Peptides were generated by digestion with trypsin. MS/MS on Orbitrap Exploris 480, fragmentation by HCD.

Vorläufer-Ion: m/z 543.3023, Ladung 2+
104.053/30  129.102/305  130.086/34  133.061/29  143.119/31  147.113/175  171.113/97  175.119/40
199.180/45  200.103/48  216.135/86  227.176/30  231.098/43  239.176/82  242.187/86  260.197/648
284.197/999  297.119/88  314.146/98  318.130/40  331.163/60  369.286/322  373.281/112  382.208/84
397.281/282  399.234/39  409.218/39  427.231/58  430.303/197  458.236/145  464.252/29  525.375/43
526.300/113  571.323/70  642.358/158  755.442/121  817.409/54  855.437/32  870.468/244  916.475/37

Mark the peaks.
y1	175.12
y4	458.24
y5	571.32
y6	642.36
y7	755.44
y8	870.47
b2	216.14
b3	331.16

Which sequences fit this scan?
SKDLALPGER - very strong, 99%

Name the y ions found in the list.
y1, y4, y5, y6, y7 and y8.

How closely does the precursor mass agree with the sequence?
Calc. m/z 543.3011, error +2.2 ppm.